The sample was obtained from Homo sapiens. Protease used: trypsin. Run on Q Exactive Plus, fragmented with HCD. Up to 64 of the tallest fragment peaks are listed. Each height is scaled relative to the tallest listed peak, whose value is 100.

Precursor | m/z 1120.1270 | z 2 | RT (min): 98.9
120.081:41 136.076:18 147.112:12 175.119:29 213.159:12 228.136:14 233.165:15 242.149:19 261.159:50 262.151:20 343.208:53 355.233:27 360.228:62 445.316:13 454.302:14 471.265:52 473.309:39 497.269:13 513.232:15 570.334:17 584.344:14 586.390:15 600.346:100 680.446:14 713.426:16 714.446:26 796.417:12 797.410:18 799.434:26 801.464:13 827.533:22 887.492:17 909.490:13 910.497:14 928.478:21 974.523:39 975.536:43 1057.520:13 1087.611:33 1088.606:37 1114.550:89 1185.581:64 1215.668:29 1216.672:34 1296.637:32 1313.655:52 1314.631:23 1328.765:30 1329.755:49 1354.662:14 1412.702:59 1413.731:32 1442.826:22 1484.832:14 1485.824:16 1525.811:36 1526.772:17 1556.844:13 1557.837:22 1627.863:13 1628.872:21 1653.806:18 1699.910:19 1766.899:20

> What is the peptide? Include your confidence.
FLVILQLVQAGEETQVGAPAR
Posterior probability: 99%

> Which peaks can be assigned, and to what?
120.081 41 imm. F
136.076 18 ?
147.112 12 ?
175.119 29 y1
213.159 12 int LV
228.136 14 ?
233.165 15 a2
242.149 19 int LQ
261.159 50 b2
262.151 20 ?
343.208 53 y3
355.233 27 int ILQ
360.228 62 b3
445.316 13 a4
454.302 14 int VILQ
471.265 52 y5
473.309 39 b4
497.269 13 ?
513.232 15 ?
570.334 17 y6
584.344 14 ?
586.390 15 b5
600.346 100 ?
680.446 14 ?
713.426 16 ?
714.446 26 b6
796.417 12 ?
797.410 18 ?
799.434 26 y8
801.464 13 ?
827.533 22 b7
887.492 17 ?
909.490 13 ?
910.497 14 ?
928.478 21 y9
974.523 39 ?
975.536 43 ?
1057.520 13 y10
1087.611 33 ?
1088.606 37 ?
1114.550 89 y11
1185.581 64 y12
1215.668 29 ?
1216.672 34 ?
1296.637 32 ?
1313.655 52 y13
1314.631 23 ?
1328.765 30 ?
1329.755 49 ?
1354.662 14 ?
1412.702 59 y14
1413.731 32 ?
1442.826 22 ?
1484.832 14 ?
1485.824 16 ?
1525.811 36 y15
1526.772 17 ?
1556.844 13 ?
1557.837 22 ?
1627.863 13 ?
1628.872 21 ?
1653.806 18 ?
1699.910 19 ?
1766.899 20 ?

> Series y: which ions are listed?
y1, y3, y5, y6, y8, y9, y10, y11, y12, y13, y14 and y15.

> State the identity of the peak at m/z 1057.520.
For m/z 1057.520, the assignment is y10: the last 10 residues (EETQVGAPAR), charge 1+.

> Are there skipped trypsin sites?
There are none.